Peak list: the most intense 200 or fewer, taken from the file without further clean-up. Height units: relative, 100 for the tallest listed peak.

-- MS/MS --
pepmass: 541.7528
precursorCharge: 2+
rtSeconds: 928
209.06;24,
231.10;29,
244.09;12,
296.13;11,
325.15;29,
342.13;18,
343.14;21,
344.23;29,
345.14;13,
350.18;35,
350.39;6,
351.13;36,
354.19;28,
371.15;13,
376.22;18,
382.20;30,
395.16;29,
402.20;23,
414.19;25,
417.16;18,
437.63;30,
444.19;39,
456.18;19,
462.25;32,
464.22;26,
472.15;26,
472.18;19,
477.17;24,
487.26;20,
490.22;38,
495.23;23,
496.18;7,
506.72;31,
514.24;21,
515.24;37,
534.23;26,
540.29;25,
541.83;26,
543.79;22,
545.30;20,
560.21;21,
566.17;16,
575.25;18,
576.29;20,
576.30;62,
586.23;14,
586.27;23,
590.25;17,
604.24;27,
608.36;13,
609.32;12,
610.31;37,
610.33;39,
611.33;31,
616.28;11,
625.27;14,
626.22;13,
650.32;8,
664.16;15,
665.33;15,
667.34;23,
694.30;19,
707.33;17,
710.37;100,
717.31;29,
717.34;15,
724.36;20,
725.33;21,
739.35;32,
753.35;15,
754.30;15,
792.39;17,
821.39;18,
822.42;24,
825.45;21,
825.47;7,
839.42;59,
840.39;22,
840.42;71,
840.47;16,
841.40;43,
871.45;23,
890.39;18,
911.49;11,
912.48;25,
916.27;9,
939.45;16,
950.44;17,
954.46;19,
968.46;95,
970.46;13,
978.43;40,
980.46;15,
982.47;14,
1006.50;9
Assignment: NEETGEIYK
Certainty: very likely, 95%
Molecular formula: C46H71N11O19
Calculated mass: 1081.4928 Da
Matched intensity: 15%
Bonds covered: 4 of 8
Source protein: TonB-linked outer membrane protein, SusC/RagA family (SAMN05444388_10231, A0A1M5IDF3)
Protein positions: 435-443
Organism: Flavobacterium johnsoniae
Neutral mass: 1081.491 Da
Identified fragments:
244.09 → b(2)
345.14 → a(3)
456.18 → b(4)-H2O
609.32 → y(5)
710.37 → y(6)
821.39 → y(7)-H2O
839.42 → y(7)
950.44 → y(8)-H2O
968.46 → y(8)

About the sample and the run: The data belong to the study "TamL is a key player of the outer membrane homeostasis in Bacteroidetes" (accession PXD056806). organism=Flavobacterium johnsoniae. The sample: medium: CYE medium. Digestion was done with trypsin. Instrument | timsTOF Pro.